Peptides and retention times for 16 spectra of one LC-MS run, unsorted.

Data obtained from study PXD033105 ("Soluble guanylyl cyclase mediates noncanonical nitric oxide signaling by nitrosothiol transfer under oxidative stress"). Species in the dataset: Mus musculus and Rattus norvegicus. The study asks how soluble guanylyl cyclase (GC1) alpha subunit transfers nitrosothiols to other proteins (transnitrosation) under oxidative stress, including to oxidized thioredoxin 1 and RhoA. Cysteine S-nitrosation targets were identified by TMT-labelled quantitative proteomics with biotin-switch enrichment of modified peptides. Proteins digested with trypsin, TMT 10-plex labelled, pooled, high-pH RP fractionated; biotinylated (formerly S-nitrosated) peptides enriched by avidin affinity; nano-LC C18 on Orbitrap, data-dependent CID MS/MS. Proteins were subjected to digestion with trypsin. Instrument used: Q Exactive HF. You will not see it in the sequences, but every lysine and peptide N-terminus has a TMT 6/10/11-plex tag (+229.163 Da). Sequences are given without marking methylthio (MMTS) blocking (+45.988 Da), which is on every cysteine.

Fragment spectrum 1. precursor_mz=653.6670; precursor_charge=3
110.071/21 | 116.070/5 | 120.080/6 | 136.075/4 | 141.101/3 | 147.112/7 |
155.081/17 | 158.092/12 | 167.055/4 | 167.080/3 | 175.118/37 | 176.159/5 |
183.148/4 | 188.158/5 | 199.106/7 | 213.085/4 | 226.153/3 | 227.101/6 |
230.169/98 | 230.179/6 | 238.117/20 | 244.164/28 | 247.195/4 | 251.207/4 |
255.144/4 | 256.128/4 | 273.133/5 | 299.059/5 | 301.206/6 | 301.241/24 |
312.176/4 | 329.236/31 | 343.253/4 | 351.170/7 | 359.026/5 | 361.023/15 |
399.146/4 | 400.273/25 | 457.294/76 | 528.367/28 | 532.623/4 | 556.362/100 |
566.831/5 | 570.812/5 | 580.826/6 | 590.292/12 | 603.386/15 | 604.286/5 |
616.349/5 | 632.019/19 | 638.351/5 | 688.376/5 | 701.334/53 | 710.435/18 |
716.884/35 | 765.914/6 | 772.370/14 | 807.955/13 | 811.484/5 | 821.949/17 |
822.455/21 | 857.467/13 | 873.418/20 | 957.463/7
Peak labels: 175.12 y1 +R | 312.18 y2 +H | 604.29 y4 +EY | 701.33 y5 +P | 351.17 y5^2 | 772.37 y6 +A | 873.42 y7 +T | 329.24 b1 +V | 400.27 b2 +A | 457.29 b3 +G | 556.36 b4 +V | 710.44 b6 +PG | 811.48 b7 +T | 158.09 y1-NH3 | 301.24 a1 | 528.37 a4 | 155.08 PG internal | 199.11 PE-CO internal | 227.10 PE internal | 238.12 PGT-H2O internal | 256.13 PGT internal | 110.07 imm(H) | 136.08 imm(Y) | 230.17 tag ion
Putative IDs: {"VAGVPGTQM[+15.9949]TAPEYHR": 0.99}
Recorded at 91.5 min

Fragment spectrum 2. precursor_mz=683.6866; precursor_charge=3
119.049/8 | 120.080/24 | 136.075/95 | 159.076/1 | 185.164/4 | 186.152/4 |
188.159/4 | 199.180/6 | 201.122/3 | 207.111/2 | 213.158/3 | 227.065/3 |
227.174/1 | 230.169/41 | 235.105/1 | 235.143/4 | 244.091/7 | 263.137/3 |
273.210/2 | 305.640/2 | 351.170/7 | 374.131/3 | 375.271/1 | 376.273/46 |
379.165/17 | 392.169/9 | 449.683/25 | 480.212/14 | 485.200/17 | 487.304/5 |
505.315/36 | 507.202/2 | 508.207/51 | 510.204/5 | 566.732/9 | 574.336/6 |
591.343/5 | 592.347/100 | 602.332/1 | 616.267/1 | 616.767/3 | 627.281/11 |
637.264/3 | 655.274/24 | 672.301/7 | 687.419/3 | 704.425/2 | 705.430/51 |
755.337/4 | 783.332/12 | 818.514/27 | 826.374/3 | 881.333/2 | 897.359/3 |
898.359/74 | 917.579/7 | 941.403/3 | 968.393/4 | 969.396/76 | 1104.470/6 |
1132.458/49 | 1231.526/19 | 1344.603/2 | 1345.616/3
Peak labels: 376.27 y1 +K | 505.32 y2 +E | 592.35 y3 +S | 705.43 y4 +L | 818.51 y5 +L | 917.58 y6 +V | 379.17 b1 +C | 508.21 b2 +E | 655.27 b3 +F | 783.33 b4 +Q | 898.36 b5 +D | 969.40 b6 +A | 1132.46 b7 +Y | 1231.53 b8 +V | 1344.60 b9 +L | 487.30 y2-H2O | 574.34 y3-H2O | 687.42 y4-H2O | 637.26 b3-H2O | 881.33 b5-NH3 | 351.17 a1 | 480.21 a2 | 627.28 a3 | 755.34 a4 | 941.40 a6 | 1104.47 a7 | 185.16 VL-CO internal | 199.18 LL-CO internal | 201.12 LS internal | 207.11 AY-CO internal | 213.16 VL internal | 227.17 LL internal | 235.11 AY internal | 235.14 YV-CO internal | 244.09 QD internal | 263.14 YV internal | 120.08 imm(F) | 136.08 imm(Y) | 230.17 tag ion
Putative IDs: {"CEFQDAYVLLSEK": 0.90}
Recorded at 171.1 min

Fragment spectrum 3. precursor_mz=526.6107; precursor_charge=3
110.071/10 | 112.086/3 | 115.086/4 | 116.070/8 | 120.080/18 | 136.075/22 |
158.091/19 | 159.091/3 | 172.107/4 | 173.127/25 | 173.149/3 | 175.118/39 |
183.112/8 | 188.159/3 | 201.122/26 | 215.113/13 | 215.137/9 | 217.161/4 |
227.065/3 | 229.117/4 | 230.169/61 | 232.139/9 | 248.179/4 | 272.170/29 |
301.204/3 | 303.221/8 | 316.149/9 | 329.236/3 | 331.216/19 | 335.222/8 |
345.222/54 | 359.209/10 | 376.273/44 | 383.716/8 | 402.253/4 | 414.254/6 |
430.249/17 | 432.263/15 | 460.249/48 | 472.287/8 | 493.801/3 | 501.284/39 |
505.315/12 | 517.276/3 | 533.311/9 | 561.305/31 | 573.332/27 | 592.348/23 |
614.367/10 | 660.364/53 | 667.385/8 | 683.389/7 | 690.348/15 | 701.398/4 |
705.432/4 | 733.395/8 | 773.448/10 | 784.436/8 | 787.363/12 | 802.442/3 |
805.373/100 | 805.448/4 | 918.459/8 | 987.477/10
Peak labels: 175.12 y1 +R | 232.14 y2 +G | 345.22 y3 +I | 460.25 y4 +D | 573.33 y5 +I | 660.36 y6 +S | 773.45 y7 +L | 331.22 b1 +T | 432.26 b2 +T | 561.31 b3 +E | 690.35 b4 +E | 805.37 b5 +D | 918.46 b6 +L | 158.09 y1-NH3 | 215.11 y2-NH3 | 414.25 b2-H2O | 787.36 b5-H2O | 987.48 b7-H2O | 303.22 a1 | 533.31 a3 | 173.13 LS-CO internal | 183.11 LS-H2O internal | 201.12 LS internal | 229.12 DL internal | 316.15 DLS internal | 112.09 imm(R-NH3) | 230.17 tag ion
Putative IDs: {"TTEEDLSIDIGR": 0.99}
Likely co-fragmented peptide: EAALSTALSEK, charge 3, m/z 526.64; its peaks: 376.27 y1 | 430.25 b2 | 501.28 b3 | 505.32 y2 | 592.35 y3 | 614.37 b4 | 701.40 b5 | 705.43 y4 | 802.44 b6
Recorded at 138.2 min

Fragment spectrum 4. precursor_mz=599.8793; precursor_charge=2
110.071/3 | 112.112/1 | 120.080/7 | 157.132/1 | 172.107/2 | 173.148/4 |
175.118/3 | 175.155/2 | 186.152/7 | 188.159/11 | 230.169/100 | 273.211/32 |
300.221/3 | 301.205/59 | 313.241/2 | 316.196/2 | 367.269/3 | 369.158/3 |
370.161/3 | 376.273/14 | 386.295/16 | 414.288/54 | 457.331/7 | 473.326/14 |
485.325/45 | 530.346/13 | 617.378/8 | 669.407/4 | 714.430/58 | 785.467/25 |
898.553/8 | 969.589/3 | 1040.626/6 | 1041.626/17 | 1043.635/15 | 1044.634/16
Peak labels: 376.27 y1 +K | 473.33 y2 +P | 530.35 y3 +G | 617.38 y4 +S | 714.43 y5 +P | 785.47 y6 +A | 898.55 y7 +L | 301.21 b1 +A | 414.29 b2 +L | 485.33 b3 +A | 669.41 b5 +PS | 273.21 a1 | 386.30 a2 | 457.33 a3 | 230.17 tag ion
Putative IDs: {"ALAPSGPK": 0.99}
Recorded at 88.4 min

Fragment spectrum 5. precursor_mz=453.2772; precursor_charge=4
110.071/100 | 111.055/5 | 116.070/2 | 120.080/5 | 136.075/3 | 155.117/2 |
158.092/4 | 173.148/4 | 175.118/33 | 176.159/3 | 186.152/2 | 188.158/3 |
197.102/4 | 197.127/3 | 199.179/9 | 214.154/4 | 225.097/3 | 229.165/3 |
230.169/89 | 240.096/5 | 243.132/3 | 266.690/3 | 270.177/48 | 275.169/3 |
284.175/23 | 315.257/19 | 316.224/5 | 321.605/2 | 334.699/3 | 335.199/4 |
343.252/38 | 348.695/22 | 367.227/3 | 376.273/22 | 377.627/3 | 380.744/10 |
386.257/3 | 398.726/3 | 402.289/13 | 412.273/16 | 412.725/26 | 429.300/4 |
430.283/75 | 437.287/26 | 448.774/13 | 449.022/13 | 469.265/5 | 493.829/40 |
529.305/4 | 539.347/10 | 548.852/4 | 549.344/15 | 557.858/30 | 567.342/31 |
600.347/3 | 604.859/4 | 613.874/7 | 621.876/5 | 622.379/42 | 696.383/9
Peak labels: 175.12 y1 +R | 266.69 y2^2 +K | 316.22 y3^2 +V | 380.74 y4^2 +E | 437.29 y5^2 +L | 493.83 y6^2 +L | 557.86 y7^2 +Q | 622.38 y8^2 +E | 343.25 b1 +L | 430.28 b2 +S | 567.34 b3 +H | 284.18 b3^2 | 696.38 b4 +E | 348.70 b4^2 | 412.73 b5^2 +Q | 469.27 b6^2 +L | 158.09 y1-NH3 | 548.85 y7-H2O^2 | 549.34 y7-NH3^2 | 412.27 b2-H2O | 275.17 b3-H2O^2 | 315.26 a1 | 402.29 a2 | 539.35 a3 | 448.77 precursor-H2O^4 | 449.02 precursor-NH3^4 | 197.10 SH-CO internal | 225.10 SH internal | 243.13 LE internal | 110.07 imm(H) | 230.17 tag ion
Putative IDs: {"LSHEQLLEVKR": 0.99}
Recorded at 99.9 min

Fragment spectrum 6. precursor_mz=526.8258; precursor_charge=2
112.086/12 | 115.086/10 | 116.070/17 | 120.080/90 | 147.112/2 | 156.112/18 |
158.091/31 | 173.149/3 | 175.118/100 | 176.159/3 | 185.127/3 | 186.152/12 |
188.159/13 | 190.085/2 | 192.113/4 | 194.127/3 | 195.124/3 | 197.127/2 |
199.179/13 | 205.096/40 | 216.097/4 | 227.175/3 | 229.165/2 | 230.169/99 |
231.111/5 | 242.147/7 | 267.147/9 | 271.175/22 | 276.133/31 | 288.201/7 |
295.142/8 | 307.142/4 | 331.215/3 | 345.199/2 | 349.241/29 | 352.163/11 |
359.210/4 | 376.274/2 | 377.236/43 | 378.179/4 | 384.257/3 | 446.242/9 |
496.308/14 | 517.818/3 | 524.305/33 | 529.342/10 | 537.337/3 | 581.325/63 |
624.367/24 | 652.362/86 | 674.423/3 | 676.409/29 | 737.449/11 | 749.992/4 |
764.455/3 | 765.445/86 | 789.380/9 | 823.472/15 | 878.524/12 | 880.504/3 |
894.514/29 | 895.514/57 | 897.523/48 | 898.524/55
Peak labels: 175.12 y1 +R | 288.20 y2 +L | 529.34 y5 +GAL | 676.41 y6 +F | 377.24 b1 +F | 524.31 b2 +F | 581.33 b3 +G | 652.36 b4 +A | 765.45 b5 +L | 878.52 b6 +L | 158.09 y1-NH3 | 271.18 y2-NH3 | 384.26 y3-NH3 | 349.24 a1 | 496.31 a2 | 624.37 a4 | 737.45 a5 | 517.82 precursor-H2O^2 | 185.13 AL internal | 199.18 LL-CO internal | 205.10 FG internal | 227.18 LL internal | 242.15 GAL internal | 276.13 FGA internal | 112.09 imm(R-NH3) | 120.08 imm(F) | 230.17 tag ion
Putative IDs: {"FFGALLR": 0.99}
Recorded at 167.6 min

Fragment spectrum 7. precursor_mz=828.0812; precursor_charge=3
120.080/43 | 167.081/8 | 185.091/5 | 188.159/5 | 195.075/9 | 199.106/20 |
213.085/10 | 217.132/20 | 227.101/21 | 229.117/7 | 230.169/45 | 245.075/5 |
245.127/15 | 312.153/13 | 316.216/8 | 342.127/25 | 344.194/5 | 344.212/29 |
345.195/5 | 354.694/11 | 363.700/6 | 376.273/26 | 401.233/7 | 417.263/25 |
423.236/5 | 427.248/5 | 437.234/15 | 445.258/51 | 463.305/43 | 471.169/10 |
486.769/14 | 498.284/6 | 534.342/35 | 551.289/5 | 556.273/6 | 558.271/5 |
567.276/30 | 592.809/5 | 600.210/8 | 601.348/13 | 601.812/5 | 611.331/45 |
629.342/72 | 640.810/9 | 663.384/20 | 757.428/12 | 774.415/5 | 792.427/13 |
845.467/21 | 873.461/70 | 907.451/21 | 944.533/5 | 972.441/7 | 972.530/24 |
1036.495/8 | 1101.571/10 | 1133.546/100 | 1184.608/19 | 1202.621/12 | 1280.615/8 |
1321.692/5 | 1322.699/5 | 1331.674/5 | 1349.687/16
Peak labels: 376.27 y1 +K | 463.31 y2 +S | 534.34 y3 +A | 663.38 y4 +E | 792.43 y5 +E | 907.45 y6 +D | 1036.50 y7 +E | 1133.55 y8 +P | 567.28 y8^2 | 1280.62 y9 +F | 640.81 y9^2 | 344.21 b1 +N | 445.26 b2 +T | 629.34 b4 +PS | 873.46 b6 +PF | 972.53 b7 +V | 1101.57 b8 +E | 1202.62 b9 +T | 1349.69 b10 +F | 774.42 y5-H2O | 558.27 y8-H2O^2 | 427.25 b2-H2O | 611.33 b4-H2O | 1184.61 b9-H2O | 1331.67 b10-H2O | 316.22 a1 | 417.26 a2 | 601.35 a4 | 845.47 a6 | 944.53 a7 | 1321.69 a10 | 167.08 PS-H2O internal | 185.09 PS internal | 199.11 TP internal | 217.13 PF-CO internal | 227.10 PE internal | 229.12 VE internal | 245.08 ED internal | 245.13 PF internal | 342.13 PED internal | 344.19 PFV internal | 471.17 PEDE internal | 600.21 PEDEE internal | 120.08 imm(F) | 230.17 tag ion | 1322.70 a10 isotope
Putative IDs: {"NTPSPFVETFPEDEEASK": 0.99}
Recorded at 163.1 min

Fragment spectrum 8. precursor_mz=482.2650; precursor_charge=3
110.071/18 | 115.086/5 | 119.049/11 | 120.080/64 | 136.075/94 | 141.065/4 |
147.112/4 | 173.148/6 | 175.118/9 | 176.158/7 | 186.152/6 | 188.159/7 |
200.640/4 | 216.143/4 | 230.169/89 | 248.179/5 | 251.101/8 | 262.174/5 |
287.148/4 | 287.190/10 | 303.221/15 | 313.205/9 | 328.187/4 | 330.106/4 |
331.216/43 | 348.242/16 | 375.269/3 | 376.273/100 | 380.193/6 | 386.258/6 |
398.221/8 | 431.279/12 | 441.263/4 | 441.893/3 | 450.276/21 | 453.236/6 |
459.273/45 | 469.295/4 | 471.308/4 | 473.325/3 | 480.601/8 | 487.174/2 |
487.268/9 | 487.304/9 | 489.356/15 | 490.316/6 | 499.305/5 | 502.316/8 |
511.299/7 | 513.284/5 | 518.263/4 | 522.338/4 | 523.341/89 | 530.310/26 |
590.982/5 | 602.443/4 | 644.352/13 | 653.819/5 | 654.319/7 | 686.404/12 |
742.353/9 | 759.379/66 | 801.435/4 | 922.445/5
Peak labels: 376.27 y1 +K | 523.34 y2 +F | 262.17 y2^2 | 686.40 y3 +Y | 801.44 y4 +D | 331.22 b1 +T | 459.27 b2 +Q | 530.31 b3 +A | 644.35 b4 +N | 759.38 b5 +D | 922.45 b6 +Y | 441.26 b2-H2O | 513.28 b3-NH3 | 742.35 b5-NH3 | 303.22 a1 | 431.28 a2 | 502.32 a3 | 120.08 imm(F) | 136.08 imm(Y) | 230.17 tag ion
Putative IDs: {"TQANDYFK": 0.99}
Recorded at 110.2 min

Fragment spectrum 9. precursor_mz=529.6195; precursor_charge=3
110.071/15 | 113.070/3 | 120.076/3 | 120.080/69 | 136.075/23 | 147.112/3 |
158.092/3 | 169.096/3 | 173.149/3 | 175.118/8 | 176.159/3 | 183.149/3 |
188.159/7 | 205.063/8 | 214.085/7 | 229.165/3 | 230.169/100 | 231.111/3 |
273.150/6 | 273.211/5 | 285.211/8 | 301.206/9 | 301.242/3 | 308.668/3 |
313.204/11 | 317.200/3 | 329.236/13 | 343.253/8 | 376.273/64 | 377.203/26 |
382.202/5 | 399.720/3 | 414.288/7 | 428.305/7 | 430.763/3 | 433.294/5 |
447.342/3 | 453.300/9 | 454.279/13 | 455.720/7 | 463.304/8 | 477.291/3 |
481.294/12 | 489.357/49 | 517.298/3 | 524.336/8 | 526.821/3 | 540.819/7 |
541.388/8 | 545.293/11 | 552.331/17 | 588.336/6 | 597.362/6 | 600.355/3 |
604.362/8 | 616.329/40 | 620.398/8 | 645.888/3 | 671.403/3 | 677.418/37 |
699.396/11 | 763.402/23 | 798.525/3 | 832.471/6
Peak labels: 376.27 y1 +K | 489.36 y2 +L | 620.40 y3 +M | 677.42 y4 +G | 377.20 b1 +M[+15.9949] | 545.29 b3 +PA | 616.33 b4 +A | 763.40 b5 +F | 481.29 b3-CH4SO | 552.33 b4-CH4SO | 699.40 b5-CH4SO | 517.30 a3 | 588.34 a4 | 169.10 PA internal | 205.06 M[+15.9949]G internal | 120.08 imm(F) | 230.17 tag ion
Putative IDs: {"M[+15.9949]PAAFM[+15.9949]GMLK": 0.99}
Recorded at 144.4 min

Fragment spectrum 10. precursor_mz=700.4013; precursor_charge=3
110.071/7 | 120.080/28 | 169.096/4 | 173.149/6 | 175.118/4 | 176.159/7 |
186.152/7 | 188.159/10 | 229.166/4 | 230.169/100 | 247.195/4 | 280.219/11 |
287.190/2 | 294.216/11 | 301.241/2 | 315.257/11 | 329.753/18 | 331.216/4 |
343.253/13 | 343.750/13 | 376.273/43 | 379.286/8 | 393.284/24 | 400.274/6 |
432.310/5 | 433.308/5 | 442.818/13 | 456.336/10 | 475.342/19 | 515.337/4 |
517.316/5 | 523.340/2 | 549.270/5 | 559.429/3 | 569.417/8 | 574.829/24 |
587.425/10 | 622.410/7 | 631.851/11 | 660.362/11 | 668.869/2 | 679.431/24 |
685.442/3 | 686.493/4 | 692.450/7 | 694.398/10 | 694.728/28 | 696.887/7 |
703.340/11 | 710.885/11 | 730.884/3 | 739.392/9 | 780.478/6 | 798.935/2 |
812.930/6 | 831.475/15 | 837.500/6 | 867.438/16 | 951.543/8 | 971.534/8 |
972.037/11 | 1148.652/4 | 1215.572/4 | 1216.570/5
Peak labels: 376.27 y1 +K | 475.34 y2 +V | 622.41 y3 +F | 679.43 y4 +G | 780.48 y5 +T | 837.50 y6 +G | 951.54 y7 +N | 1215.57 y9 +CD | 587.43 b1 +K | 294.22 b1^2 | 686.49 b2 +V | 343.75 b2^2 | 393.28 b3^2 +V | 442.82 b4^2 +V | 517.32 b5^2 +C | 1148.65 b6 +D | 574.83 b6^2 | 631.85 b7^2 +N | 660.36 b8^2 +G | 710.89 b9^2 +T | 739.39 b10^2 +G | 812.93 b11^2 +F | 730.88 b10-NH3^2 | 559.43 a1 | 694.40 precursor-H2O^3 | 694.73 precursor-NH3^3 | 120.08 imm(F) | 230.17 tag ion | 1216.57 y9 isotope
Putative IDs: {"KVVVCDNGTGFVK": 0.99}
Recorded at 143.4 min

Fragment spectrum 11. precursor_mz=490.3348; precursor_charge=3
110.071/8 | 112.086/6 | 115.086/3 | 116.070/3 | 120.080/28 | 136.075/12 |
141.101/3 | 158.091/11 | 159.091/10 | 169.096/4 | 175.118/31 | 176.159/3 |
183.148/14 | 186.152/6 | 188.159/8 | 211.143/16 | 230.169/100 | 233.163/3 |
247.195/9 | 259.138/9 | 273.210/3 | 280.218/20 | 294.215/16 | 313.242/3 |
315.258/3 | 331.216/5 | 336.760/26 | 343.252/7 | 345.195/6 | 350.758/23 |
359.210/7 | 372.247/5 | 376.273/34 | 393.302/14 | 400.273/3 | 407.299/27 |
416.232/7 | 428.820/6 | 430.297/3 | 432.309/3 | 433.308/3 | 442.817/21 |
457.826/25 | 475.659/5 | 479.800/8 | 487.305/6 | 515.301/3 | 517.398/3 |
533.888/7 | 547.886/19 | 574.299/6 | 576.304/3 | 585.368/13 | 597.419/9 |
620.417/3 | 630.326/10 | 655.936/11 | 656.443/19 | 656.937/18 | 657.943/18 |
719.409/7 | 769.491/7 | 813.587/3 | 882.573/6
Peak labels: 175.12 y1 +R | 585.37 y5 | 769.49 y7 +IA | 882.57 y8 +I | 294.22 b1^2 +K | 350.76 b2^2 +I | 813.59 b3 +I | 407.30 b3^2 | 442.82 b4^2 +A | 547.89 b6^2 +PL | 597.42 b7^2 +V | 158.09 y1-NH3 | 259.14 y2-NH3 | 112.09 imm(R-NH3) | 230.17 tag ion
Putative IDs: {"KIIAPLVTR": 0.99}
Recorded at 119.0 min

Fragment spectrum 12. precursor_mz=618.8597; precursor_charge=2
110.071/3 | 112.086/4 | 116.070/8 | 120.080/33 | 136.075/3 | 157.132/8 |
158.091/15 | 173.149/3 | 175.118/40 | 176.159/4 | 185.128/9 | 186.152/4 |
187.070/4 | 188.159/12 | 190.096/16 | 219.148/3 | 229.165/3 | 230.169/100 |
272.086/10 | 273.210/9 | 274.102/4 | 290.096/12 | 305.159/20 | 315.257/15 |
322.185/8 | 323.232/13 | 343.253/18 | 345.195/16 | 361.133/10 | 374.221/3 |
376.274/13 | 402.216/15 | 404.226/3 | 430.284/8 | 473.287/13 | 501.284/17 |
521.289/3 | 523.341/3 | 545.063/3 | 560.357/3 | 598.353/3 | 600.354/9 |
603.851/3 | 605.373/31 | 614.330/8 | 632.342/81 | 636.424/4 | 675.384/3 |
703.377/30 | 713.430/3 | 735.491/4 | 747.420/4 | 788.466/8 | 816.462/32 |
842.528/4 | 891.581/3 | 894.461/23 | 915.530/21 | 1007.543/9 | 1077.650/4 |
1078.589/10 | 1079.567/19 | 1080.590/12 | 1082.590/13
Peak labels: 175.12 y1 +R | 322.19 y2 +F | 605.37 y5 +ALV | 894.46 y8 +SSD | 343.25 b1 +L | 430.28 b2 +S | 632.34 b4 +SD | 703.38 b5 +A | 816.46 b6 +L | 915.53 b7 +V | 158.09 y1-NH3 | 305.16 y2-NH3 | 614.33 b4-H2O | 315.26 a1 | 675.38 a5 | 788.47 a6 | 157.13 AL-CO internal | 185.13 AL internal | 187.07 DA internal | 272.09 SSD-H2O internal | 274.10 SDA internal | 290.10 SSD internal | 361.13 SSDA internal | 112.09 imm(R-NH3) | 120.08 imm(F) | 230.17 tag ion
Putative IDs: {"LSSDALVFR": 0.99}
Likely co-fragmented peptide: DGVVLFK, charge 2, m/z 618.39; its peaks: 376.27 y1 | 402.22 b2 | 501.28 b3 | 523.34 y2 | 600.35 b4 | 636.42 y3 | 735.49 y4 | 891.58 y6
Recorded at 150.5 min

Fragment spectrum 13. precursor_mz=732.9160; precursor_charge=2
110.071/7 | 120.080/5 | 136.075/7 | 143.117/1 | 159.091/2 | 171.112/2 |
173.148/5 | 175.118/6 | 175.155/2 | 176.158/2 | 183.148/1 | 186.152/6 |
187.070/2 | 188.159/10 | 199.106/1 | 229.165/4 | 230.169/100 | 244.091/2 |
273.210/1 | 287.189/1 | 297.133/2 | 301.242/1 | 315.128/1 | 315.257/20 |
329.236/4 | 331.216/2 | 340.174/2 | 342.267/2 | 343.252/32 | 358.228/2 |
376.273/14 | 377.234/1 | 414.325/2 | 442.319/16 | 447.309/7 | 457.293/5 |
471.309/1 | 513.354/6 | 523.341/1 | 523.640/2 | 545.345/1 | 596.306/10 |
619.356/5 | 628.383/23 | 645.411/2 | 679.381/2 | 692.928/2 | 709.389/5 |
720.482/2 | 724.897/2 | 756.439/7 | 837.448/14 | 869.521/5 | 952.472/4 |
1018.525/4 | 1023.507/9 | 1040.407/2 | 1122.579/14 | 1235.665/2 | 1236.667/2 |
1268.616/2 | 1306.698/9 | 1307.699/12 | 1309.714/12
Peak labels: 376.27 y1 +K | 447.31 y2 +A | 596.31 y3 +C | 709.39 y4 +L | 837.45 y5 +Q | 952.47 y6 +D | 1023.51 y7 +A | 1122.58 y8 +V | 343.25 b1 +I | 442.32 b2 +V | 513.35 b3 +A | 628.38 b4 +D | 756.44 b5 +Q | 869.52 b6 +L | 1018.53 b7 +C | 315.26 a1 | 414.33 a2 | 143.12 VA-CO internal | 171.11 VA internal | 187.07 AD internal | 244.09 DQ internal | 315.13 ADQ internal | 230.17 tag ion
Putative IDs: {"IVADQLCAK": 0.99}
Recorded at 163.5 min

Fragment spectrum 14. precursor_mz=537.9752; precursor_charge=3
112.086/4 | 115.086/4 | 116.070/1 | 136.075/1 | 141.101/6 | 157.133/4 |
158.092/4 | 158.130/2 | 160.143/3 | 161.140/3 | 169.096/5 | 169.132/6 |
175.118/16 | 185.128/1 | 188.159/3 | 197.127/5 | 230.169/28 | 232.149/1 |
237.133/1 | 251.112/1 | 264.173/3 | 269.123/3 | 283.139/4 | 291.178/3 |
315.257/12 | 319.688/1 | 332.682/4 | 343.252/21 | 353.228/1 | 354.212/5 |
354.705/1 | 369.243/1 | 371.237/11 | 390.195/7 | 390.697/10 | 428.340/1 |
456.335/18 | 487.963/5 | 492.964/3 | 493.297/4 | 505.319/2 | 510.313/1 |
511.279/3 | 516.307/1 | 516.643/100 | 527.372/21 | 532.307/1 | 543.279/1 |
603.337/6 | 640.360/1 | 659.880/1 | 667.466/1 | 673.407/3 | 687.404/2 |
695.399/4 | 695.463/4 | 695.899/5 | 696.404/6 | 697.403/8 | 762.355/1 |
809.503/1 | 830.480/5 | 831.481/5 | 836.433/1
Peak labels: 175.12 y1 +R | 371.24 y3 +PV | 264.17 y4^2 +R | 543.28 y9^2 | 343.25 b1 +I | 456.34 b2 +I | 527.37 b3 +A | 695.46 b5 +PA | 809.50 b6 +N | 158.09 y1-NH3 | 353.23 y3-H2O | 354.21 y3-NH3 | 510.31 y4-NH3 | 319.69 y5-H2O^2 | 511.28 y9-CH4SO^2 | 315.26 a1 | 428.34 a2 | 667.47 a5 | 516.64 precursor-CH4SO^3 | 283.14 PAN internal | 112.09 imm(R-NH3) | 230.17 tag ion
Putative IDs: {"IIAPANM[+15.9949]ERPVR": 0.99}
Recorded at 81.0 min

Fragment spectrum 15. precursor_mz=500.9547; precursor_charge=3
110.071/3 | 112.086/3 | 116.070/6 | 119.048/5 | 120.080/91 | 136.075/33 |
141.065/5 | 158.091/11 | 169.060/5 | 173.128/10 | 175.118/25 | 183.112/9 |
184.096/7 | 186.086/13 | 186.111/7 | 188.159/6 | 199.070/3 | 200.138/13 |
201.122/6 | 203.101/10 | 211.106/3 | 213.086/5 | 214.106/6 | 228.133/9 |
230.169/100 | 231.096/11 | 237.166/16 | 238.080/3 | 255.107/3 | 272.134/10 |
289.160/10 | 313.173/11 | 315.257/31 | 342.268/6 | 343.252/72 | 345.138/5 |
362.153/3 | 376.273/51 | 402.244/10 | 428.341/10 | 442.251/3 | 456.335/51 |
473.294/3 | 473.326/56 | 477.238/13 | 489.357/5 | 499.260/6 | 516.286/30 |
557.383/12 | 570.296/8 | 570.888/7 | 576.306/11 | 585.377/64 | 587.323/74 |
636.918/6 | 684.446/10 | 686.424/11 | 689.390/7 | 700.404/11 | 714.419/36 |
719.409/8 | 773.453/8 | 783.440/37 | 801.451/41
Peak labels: 175.12 y1 +R | 289.16 y2 +N | 402.24 y3 +L | 516.29 y4 +N | 587.32 y5 +A | 700.40 y6 +I | 343.25 b1 +L | 456.34 b2 +L | 585.38 b3 +E | 714.42 b4 +E | 801.45 b5 +S | 158.09 y1-NH3 | 272.13 y2-NH3 | 499.26 y4-NH3 | 570.30 y5-NH3 | 783.44 b5-H2O | 315.26 a1 | 428.34 a2 | 557.38 a3 | 686.42 a4 | 773.45 a5 | 173.13 SI-CO internal | 183.11 SI-H2O internal | 186.09 AN internal | 200.14 NL-CO internal | 201.12 SI internal | 228.13 NL internal | 112.09 imm(R-NH3) | 230.17 tag ion
Putative IDs: {"LLEESIANLNR": 0.99}
Recorded at 164.5 min

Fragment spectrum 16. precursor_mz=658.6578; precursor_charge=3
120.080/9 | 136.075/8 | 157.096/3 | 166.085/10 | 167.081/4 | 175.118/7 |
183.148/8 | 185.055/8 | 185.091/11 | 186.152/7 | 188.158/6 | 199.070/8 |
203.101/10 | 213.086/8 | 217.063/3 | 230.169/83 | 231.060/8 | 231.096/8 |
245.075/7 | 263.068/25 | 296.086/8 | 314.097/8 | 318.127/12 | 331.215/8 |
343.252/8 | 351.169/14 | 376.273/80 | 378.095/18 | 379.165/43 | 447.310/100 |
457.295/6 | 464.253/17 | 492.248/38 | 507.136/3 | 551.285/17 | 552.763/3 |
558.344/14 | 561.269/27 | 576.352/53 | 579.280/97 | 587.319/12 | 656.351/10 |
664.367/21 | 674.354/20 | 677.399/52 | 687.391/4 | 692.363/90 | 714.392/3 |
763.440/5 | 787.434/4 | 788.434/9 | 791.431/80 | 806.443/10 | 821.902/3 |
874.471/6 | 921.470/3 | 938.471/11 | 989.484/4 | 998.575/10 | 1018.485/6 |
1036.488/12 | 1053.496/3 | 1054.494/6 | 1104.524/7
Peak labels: 376.27 y1 +K | 447.31 y2 +A | 576.35 y3 +E | 677.40 y4 +T | 806.44 y5 +E | 921.47 y6 +D | 1036.49 y7 +D | 379.17 b1 +C | 492.25 b2 +L | 579.28 b3 +S | 692.36 b4 +L | 791.43 b5 +V | 938.47 b6 +M[+15.9949] | 1053.50 b7 +D | 558.34 y3-H2O | 788.43 y5-H2O | 1018.49 y7-H2O | 561.27 b3-H2O | 674.35 b4-H2O | 874.47 b6-CH4SO | 1104.52 b8-CH4SO | 351.17 a1 | 464.25 a2 | 551.29 a3 | 664.37 a4 | 763.44 a5 | 203.10 ET-CO internal | 213.09 ET-H2O internal | 231.06 DD internal | 231.10 ET internal | 245.08 DE internal | 263.07 M[+15.9949]D internal | 378.10 M[+15.9949]DD internal | 507.14 M[+15.9949]DDE internal | 230.17 tag ion
Putative IDs: {"CLSLVM[+15.9949]DDETEAK": 0.99}
Recorded at 165.3 min